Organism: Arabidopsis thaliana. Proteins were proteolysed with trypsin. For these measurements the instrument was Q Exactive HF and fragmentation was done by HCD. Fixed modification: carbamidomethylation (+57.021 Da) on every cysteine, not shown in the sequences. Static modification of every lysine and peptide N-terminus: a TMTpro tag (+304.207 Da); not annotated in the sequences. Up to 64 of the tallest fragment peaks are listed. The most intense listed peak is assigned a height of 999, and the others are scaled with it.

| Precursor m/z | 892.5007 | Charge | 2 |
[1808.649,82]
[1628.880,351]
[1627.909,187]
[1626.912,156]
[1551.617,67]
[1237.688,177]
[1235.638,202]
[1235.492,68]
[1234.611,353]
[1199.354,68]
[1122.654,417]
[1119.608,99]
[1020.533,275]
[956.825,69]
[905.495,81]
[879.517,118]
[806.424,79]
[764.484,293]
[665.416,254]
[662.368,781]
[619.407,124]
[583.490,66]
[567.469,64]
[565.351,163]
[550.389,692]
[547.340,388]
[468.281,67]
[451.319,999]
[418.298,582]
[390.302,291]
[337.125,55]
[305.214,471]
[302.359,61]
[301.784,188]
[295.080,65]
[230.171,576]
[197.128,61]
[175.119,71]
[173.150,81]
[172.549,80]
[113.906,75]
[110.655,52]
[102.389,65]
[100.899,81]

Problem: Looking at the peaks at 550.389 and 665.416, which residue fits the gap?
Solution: The step is 115.027; aspartate (D) has residue mass 115.027 and matches it.

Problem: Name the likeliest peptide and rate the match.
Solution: IEN[Deamidated]GSVDVDVK (99%)

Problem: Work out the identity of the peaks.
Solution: 305.214: tag ion | 390.302: a1 | 418.298: b1 | 451.319: y1 | 547.340: b2 | 550.389: y2 | 662.368: b3 | 665.416: y3 | 764.484: y4 | 806.424: b5 | 879.517: y5 | 905.495: b6 | 1020.533: b7 | 1234.611: b9

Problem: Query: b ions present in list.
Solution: b1, b2, b3, b5, b6, b7 and b9.

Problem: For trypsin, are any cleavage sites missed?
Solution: Count: 0.